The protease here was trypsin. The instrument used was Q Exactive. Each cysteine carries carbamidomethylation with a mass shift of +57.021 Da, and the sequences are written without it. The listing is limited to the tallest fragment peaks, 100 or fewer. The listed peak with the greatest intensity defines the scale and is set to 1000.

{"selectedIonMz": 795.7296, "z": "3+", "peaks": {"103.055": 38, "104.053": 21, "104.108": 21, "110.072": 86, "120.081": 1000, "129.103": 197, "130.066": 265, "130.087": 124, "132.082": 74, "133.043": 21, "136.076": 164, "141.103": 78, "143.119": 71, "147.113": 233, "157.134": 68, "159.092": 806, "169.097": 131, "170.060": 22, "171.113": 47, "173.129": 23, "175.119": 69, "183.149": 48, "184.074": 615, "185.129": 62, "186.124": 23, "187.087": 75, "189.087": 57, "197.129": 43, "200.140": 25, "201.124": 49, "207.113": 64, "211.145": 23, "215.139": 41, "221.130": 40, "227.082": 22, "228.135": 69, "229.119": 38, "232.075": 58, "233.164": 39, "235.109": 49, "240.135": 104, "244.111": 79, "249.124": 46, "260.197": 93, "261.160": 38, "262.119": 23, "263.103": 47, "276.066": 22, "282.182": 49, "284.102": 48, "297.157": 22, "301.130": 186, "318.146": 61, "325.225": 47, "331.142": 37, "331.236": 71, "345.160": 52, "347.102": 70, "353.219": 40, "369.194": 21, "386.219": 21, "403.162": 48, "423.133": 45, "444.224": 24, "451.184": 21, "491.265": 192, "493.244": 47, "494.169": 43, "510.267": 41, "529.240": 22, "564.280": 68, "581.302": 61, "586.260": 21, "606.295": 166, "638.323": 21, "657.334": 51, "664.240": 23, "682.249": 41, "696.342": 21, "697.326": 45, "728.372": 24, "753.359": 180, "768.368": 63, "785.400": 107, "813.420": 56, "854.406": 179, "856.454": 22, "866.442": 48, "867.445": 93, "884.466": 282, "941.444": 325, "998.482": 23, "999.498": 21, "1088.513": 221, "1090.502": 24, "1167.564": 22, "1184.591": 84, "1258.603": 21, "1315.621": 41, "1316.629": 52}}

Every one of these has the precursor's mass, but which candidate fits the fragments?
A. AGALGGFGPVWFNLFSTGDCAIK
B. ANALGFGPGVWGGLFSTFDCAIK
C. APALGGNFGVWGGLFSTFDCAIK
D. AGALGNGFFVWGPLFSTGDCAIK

Candidate C. Count the b and y ions that match: 6 for A, 15 for B, 19 for C and 5 for D.

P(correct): 99%
What each peak is: 147.113: y_1+, 260.197: y_2+, 331.236: y_3+, 491.265: y_4+, 606.295: y_5+, 753.359: y_6+, 854.406: y_7+, 941.444: y_8+, 1088.513: y_9+, 1258.603: y_11+, 1315.621: y_12+, 169.097: b_2+, 240.135: b_3+, 353.219: b_4+, 581.302: b_7+, 728.372: b_8+, 785.400: b_9+, 884.466: b_10+, 1184.591: b_13+, 129.103: y_1-H2O+, 130.087: y_1-NH3+, 564.280: b_7-NH3+, 768.368: b_9-NH3+, 866.442: b_10-H2O+, 867.445: b_10-NH3+, 1167.564: b_13-NH3+, 141.103: a_2+, 325.225: a_4+, 143.119: internal LG-CO, 157.134: internal AL-CO, 171.113: internal LG, 185.129: internal AL, 189.087: internal ST, 207.113: internal FS-CO, 221.130: internal TF-CO, 228.135: internal LGG, 232.075: internal CA, 233.164: internal LF-CO, 235.109: internal FS, 249.124: internal TF, 261.160: internal LF, 262.119: internal NF, 263.103: internal FD, 276.066: internal DC, 282.182: internal PAL, 301.130: internal WGG, 345.160: internal CAI, 347.102: internal DCA, 423.133: internal FDC, 451.184: internal STFD, 494.169: internal FDCA, 510.267: internal PALGGN, 120.081: F immonium, 133.043: C(cam) immonium, 159.092: W immonium, 1316.629: y_12+ isotope